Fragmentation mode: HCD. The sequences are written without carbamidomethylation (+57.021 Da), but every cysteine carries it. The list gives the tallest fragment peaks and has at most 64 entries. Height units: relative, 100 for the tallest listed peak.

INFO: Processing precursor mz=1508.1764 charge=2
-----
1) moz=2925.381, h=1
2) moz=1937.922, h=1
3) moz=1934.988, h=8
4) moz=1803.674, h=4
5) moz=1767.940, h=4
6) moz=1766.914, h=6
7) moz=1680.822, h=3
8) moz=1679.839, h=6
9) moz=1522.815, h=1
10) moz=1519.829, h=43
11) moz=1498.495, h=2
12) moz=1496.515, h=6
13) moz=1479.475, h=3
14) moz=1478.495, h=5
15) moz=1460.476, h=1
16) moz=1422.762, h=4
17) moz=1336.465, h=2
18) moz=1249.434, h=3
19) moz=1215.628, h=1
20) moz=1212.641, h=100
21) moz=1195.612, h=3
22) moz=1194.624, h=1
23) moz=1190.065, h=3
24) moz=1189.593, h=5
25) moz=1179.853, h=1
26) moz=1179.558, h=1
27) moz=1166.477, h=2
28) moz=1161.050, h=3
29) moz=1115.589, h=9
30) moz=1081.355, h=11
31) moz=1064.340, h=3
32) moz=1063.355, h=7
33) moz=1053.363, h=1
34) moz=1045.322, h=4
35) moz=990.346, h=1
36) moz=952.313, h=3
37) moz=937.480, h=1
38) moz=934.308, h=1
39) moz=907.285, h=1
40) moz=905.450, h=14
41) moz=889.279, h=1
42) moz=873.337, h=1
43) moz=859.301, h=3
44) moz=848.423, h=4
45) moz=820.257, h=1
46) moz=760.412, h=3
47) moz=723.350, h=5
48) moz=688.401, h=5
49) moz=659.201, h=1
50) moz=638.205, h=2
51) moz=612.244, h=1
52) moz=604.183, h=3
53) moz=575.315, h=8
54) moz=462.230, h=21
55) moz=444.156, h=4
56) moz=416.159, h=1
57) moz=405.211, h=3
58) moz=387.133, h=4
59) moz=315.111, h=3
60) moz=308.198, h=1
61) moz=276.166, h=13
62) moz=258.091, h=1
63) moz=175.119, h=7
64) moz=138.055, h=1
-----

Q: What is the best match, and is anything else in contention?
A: SSSDTCGPCEPASCPPLPPLGCLLGETR
Match confidence: 99%

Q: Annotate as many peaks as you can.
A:
ion	m/z
y1 +R	175.119
y2 +T	276.166
y3 +E	405.211
y4 +G	462.230
y5 +L	575.315
y6 +L	688.401
y7 +C	848.423
y8 +G	905.450
y10 +PL	1115.589
y11 +P	1212.641
y13 +PL	1422.762
y14 +P	1519.829
y14^2+	760.412
y15 +C	1679.839
y16 +S	1766.914
y18 +PA	1934.988
y21^2+ +PCE	1161.050
b6	638.205
b9 +GPC	952.313
b10 +E	1081.355
b12 +PA	1249.434
b13 +S	1336.465
b14 +C	1496.515
b17 +PPL	1803.674
y11-18	1194.624
y11-17	1195.612
b9-18	934.308
b10-18	1063.355
b14-18	1478.495
a10	1053.363
internal PC	258.091
internal PPL	308.198
internal CGP	315.111
internal PCE	387.133
internal TCGP	416.159
internal GPCE	444.156

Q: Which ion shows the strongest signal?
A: That peak, m/z 1212.641, is y11: the last 11 residues (PPLGCLLGETR), charge 1+.

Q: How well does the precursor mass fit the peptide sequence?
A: That is an error of +4.7 ppm, since the calculated m/z is 1508.1694.